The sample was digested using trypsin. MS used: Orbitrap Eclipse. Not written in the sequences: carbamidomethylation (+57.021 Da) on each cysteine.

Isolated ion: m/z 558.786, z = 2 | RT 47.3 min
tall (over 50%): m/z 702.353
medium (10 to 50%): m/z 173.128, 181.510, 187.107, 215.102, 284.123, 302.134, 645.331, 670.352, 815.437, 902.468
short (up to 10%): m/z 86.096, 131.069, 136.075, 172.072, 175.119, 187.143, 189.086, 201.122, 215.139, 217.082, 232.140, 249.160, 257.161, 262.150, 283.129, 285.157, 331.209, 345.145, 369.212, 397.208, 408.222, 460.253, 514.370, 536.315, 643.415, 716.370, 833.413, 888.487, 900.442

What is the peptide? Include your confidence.
DVSIGGQEVGR (near certain)

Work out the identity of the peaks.
86.096 [L/I immonium], 173.128 [int(SI-CO)], 175.119 [y1], 187.107 [a2], 201.122 [int(SI)], 215.102 [b2], 232.140 [y2], 284.123 [b3-H2O], 302.134 [b3], 331.209 [y3], 397.208 [b4-H2O], 408.222 [y8++], 460.253 [y4], 645.331 [y6], 702.353 [y7], 815.437 [y8], 902.468 [y9]

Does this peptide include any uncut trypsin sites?
It has none.